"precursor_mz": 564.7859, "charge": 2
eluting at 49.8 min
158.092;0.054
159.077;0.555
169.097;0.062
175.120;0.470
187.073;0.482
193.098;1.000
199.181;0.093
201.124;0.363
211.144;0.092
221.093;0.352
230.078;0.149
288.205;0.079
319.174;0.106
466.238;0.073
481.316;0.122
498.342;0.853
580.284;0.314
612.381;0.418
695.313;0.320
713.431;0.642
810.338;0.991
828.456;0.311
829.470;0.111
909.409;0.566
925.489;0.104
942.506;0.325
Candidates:
1) DANDTNPLIR (99%)
Formula: C46H77N15O18
Theoretical neutral mass: 1127.5571 Da
Matched intensity: 52%
Source protein: Beta subunit of tetrameric clathrin adaptor complex AP1 (APB1, B8C7W7)
Peaks accounted for:
158.092;0.054 y1-NH3
159.077;0.555 a2
169.097;0.062 ?
175.120;0.470 y1
187.073;0.482 b2
193.098;1.000 ?
199.181;0.093 ?
201.124;0.363 ?
211.144;0.092 int(PL)
221.093;0.352 ?
230.078;0.149 int(ND)
288.205;0.079 y2
319.174;0.106 ?
466.238;0.073 ?
481.316;0.122 y4-NH3
498.342;0.853 y4
580.284;0.314 ?
612.381;0.418 y5
695.313;0.320 ?
713.431;0.642 y6
810.338;0.991 ?
828.456;0.311 y7
829.470;0.111 ?
909.409;0.566 ?
925.489;0.104 y8-NH3
942.506;0.325 y8

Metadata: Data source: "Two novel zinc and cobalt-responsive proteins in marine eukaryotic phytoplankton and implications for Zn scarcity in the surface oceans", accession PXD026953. Recorded for this sample: organism: Thalassiosira pseudonana; strain: CCMP1335; material: whole cells; treatment: cobalt added (no zinc); time: log phase; medium: EDTA-buffered trace metal seawater medium. Protein digestion was performed with trypsin. MS used: Q Exactive.